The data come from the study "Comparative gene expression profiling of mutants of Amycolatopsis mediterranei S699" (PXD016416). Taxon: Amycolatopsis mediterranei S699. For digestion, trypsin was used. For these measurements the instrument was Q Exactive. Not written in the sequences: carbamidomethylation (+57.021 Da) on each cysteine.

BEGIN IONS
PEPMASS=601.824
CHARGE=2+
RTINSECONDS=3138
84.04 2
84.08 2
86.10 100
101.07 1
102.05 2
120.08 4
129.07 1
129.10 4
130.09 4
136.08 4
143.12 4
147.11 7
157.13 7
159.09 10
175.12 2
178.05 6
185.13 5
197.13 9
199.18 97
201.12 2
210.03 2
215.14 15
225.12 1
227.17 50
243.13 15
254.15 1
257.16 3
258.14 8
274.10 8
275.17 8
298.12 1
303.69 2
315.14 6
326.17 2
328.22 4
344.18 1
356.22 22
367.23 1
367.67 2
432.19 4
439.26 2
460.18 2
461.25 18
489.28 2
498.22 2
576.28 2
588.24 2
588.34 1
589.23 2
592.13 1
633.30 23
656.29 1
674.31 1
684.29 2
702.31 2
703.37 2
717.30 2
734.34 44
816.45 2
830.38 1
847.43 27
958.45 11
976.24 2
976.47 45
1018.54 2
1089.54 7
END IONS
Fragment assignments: 86.10 Imm-L/I, 199.18 a2, 227.17 b2, 976.47 y8, 734.34 y6, 847.43 y7, 633.30 y5, 356.22 b3, 461.25 y3, 243.13 internal-LE, 215.14 internal-IT, 958.45 y8-H2O, 159.09 Imm-W, 197.13 internal-IT-H2O, 258.14 y2-NH3, 275.17 y2, 274.10 internal-TGD, 147.11 y1, 315.14 internal-WQ, 129.10 y1-H2O, 130.09 y1-NH3, 328.22 a3, 257.16 y2-H2O, 84.08 Imm-K-NH3, 576.28 y4, 460.18 internal-TGDW, 102.05 Imm-E, 326.17 internal-EIT-H2O, 84.04 Imm-E-H2O, 367.67 y6++, 101.07 Imm-Q, 225.12 internal-LE-H2O, 344.18 internal-EIT
Ranking:
#1 LLEITGDWQK - almost certain, 99%
Modifications: none
Calculated mass: 1201.6343 Da
Intensity explained: 87%
Bond coverage: 8 of 9
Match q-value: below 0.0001
Taxon: Amycolatopsis mediterranei
Order not shown by the fragments: none